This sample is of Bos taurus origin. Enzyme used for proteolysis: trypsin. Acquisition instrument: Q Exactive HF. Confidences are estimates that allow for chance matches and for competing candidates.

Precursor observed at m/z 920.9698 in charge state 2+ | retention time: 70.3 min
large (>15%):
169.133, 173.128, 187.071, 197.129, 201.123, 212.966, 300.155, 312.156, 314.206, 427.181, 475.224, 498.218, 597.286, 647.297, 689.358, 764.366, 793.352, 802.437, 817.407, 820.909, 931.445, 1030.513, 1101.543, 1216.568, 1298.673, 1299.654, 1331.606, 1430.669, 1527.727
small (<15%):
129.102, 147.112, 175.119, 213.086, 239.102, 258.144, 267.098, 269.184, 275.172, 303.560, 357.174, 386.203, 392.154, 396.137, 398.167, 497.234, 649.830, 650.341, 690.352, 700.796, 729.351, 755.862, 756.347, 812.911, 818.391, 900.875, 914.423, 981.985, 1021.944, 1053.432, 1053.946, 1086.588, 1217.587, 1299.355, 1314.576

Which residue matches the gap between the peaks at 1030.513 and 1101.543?
Peak-to-peak difference 71.030; matches alanine (A), residue mass 71.037.

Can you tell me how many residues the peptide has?
Residue count: 17.

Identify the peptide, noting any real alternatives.
SLLPVDDAVNGLNEEQK
Conf.: secure, 99%

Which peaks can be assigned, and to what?
y1-H2O = 129.102 | y1 = 147.112 | internal-PV-CO = 169.133 | a2 = 173.128 | internal-DA = 187.071 | internal-PV = 197.129 | b2 = 201.123 | y2-NH3 = 258.144 | y2 = 275.172 | internal-PVD = 312.156 | b3 = 314.206 | internal-LNE = 357.174 | y3-H2O = 386.203 | internal-PVDD = 427.181 | internal-PVDDA = 498.218 | internal-PVDDAV = 597.286 | y5 = 647.297 | y14++ = 764.366 | y7 = 817.407 | y15++ = 820.909 | y8-NH3 = 914.423 | y8 = 931.445 | y9 = 1030.513 | y10 = 1101.543 | y11 = 1216.568 | y12-NH3 = 1314.576 | y12 = 1331.606 | y13 = 1430.669 | y14 = 1527.727

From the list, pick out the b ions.
b2 and b3.

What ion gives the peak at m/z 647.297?
m/z: 647.297 | Ion: y5 | Description: the last 5 residues (NEEQK), charge 1+

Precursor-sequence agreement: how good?
Referenced to the computed m/z of 920.9680, the error is +2.0 ppm.